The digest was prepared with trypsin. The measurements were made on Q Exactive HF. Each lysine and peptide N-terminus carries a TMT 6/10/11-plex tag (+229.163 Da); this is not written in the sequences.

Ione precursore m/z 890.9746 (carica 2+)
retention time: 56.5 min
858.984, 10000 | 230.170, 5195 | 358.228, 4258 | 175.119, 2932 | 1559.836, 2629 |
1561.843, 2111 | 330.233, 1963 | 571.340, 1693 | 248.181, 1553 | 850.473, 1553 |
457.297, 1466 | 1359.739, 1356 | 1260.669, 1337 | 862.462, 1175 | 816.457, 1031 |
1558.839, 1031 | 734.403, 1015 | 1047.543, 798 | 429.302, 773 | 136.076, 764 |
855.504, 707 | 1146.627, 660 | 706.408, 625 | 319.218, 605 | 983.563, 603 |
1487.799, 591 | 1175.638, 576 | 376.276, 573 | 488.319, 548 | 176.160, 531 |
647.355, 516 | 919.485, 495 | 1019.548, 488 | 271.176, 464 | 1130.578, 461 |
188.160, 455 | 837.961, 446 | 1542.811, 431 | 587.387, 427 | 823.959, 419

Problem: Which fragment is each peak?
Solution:
136.08  imm(Y)
175.12  y_1
230.17  whole tag
271.18  y_2-NH3
330.23  a_1
358.23  b_1
429.30  a_2
457.30  b_2
488.32  y_4
571.34  b_3
587.39  y_5
706.41  a_4
734.40  b_4
855.50  y_8-CH4SO
858.98  prec-CH4SO++
862.46  b_5
919.49  b_6
983.56  y_9-CH4SO
1019.55  a_7
1047.54  b_7
1130.58  b_8-CH4SO
1146.63  y_10-CH4SO
1260.67  y_11-CH4SO
1359.74  y_12-CH4SO

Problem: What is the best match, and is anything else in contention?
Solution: QVNYQGQM[+15.9949]VSLIR
Certainty: confident

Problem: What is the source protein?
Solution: Calpain-1 catalytic subunit (CAPN1, A0A9L0T9Z7), residues 295 to 307.

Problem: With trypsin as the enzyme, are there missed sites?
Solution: Missed sites: 0.

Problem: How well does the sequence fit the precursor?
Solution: Since the calculated m/z is 890.9825, the error works out to -8.9 ppm.

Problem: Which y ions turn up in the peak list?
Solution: y1, y4 and y5.